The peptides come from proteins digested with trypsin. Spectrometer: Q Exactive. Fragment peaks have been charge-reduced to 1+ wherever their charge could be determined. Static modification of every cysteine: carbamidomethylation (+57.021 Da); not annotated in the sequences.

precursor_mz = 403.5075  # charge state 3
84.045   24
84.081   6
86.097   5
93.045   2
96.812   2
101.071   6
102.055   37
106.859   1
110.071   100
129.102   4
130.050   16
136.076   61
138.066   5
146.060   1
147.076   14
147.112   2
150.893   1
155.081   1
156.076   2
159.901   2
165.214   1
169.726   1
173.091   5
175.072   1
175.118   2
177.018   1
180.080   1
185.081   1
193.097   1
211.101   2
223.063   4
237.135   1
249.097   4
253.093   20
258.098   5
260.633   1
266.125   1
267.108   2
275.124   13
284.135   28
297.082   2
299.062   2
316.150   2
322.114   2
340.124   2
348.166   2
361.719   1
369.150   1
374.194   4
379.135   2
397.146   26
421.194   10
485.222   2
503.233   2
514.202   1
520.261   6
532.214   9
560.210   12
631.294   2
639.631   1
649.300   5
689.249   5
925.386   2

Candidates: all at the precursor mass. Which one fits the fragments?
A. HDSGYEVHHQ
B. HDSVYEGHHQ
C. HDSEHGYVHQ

A fits best. Number of matched b and y ions: 13 for A, 7 for B and 5 for C.

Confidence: 0.99
Fragment matches:
84.05: E-H2O immonium
101.07: Q immonium
102.06: E immonium
110.07: H immonium
130.05: y1-NH3
136.08: Y immonium
147.08: y1
211.10: y3++
237.14: internal-VH
253.09: b2
260.63: y4++
266.13: y2-H2O
267.11: y2-NH3
275.12: internal-HH
284.14: y2
316.15: y5-H2O++
322.11: b3-H2O
340.12: b3
369.15: a4
374.19: internal-VHH
379.14: b4-H2O
397.15: b4
421.19: y3
503.23: y4-NH3
520.26: y4
532.21: a5
560.21: b5
631.29: y5-H2O
649.30: y5
689.25: b6
925.39: b8